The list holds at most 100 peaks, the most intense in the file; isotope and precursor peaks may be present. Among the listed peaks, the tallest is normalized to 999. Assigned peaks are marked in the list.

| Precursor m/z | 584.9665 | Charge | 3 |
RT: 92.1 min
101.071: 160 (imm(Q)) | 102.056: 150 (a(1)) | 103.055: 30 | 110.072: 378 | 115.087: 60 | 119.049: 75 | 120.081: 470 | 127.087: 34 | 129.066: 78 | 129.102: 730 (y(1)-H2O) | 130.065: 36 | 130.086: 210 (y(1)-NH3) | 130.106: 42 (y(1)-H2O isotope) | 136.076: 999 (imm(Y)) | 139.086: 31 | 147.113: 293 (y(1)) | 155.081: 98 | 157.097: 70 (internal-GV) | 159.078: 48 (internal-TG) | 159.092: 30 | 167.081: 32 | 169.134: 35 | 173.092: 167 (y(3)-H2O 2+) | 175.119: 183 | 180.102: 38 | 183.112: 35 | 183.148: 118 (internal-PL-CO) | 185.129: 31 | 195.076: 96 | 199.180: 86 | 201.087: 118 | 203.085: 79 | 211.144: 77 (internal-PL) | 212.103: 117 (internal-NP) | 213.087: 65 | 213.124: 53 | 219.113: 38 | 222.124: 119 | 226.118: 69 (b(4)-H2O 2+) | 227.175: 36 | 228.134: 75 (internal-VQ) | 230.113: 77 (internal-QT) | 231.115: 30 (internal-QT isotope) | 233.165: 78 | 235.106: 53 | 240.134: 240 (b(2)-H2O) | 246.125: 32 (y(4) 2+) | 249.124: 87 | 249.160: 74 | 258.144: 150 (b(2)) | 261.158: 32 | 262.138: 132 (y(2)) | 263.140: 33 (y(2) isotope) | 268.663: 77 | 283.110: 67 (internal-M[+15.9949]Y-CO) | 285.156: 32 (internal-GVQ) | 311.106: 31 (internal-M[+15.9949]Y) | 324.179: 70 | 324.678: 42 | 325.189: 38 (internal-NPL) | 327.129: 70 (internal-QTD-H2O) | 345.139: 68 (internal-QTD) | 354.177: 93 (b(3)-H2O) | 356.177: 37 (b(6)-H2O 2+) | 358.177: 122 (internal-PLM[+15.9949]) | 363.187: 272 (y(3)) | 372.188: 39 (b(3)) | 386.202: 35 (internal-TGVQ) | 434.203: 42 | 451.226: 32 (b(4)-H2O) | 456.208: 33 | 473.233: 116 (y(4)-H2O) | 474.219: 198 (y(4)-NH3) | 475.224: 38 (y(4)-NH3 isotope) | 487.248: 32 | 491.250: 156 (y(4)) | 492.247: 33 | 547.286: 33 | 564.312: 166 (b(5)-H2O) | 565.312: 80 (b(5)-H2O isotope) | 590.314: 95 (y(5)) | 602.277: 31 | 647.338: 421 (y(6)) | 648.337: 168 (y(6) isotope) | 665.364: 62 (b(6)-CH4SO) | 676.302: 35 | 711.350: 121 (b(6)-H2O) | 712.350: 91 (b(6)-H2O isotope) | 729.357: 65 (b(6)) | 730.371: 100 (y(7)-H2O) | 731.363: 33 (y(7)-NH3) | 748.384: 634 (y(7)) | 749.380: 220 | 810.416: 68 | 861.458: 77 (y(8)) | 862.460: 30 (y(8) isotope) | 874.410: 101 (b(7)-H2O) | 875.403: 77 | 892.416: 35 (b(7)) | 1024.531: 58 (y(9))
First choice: EKNPLM[+15.9949]YLTGVQTDK, probability 0.99
Mods: oxidation on M6 | Error: +0.7 ppm | From protein: Integrin alpha-2 (ITGA2, P17301) | Protein's organism: Homo sapiens | Residues whose order the peaks leave open: E1-K2, P4-M6

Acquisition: The sample was prepared from Homo sapiens. Sample conditions: strain: HUVEC (primary human umbilical vein endothelial cells); material: endothelial cells; treatment: interleukin 1-beta; extract: cytoplasmic fraction; method: Q Exactive, data-dependent acquisition, label-free. Digest: trypsin. Precursor fragmentation: HCD.